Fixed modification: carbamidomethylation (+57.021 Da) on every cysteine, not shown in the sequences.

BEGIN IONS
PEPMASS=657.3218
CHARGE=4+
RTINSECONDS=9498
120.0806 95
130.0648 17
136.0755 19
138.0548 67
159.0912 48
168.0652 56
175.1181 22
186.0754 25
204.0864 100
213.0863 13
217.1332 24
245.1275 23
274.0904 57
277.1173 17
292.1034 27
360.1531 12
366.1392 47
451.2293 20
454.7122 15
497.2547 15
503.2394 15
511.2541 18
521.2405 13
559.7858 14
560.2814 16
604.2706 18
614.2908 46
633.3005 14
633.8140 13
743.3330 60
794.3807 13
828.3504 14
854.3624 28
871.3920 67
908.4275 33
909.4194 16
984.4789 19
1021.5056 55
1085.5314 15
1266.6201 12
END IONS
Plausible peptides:
- NQDVHSINLPFFETLQEYFER 0.99
Precursor error: +3.1 ppm
Explained intensity: 51%
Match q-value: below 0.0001
Taxon: Homo sapiens
Measured neutral mass: 2625.258 Da
Matched peaks:
- 175.1181: y1
- 451.2293: y3
- 614.2908: y4
- 743.3330: y5
- 871.3920: y6
- 984.4789: y7
- 1085.5314: y8
- 794.3807: b7
- 908.4275: b8
- 454.7122: b8²⁺
- 1021.5056: b9
- 511.2541: b9²⁺
- 559.7858: b10²⁺
- 854.3624: y6-NH3
- 217.1332: internal PF-CO
- 245.1275: internal PF
- 277.1173: internal FE
- 521.2405: internal PFFE
- 120.0806: imm. F
- 136.0755: imm. Y

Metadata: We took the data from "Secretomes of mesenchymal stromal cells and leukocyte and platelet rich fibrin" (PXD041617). Source organism: Homo sapiens. Recorded for this sample: material: L-PRF conditioned medium; extract: conditioned medium, 3 kDa ultrafiltration. enzyme=trypsin. Which instrument and fragmentation? LTQ Orbitrap Elite and HCD.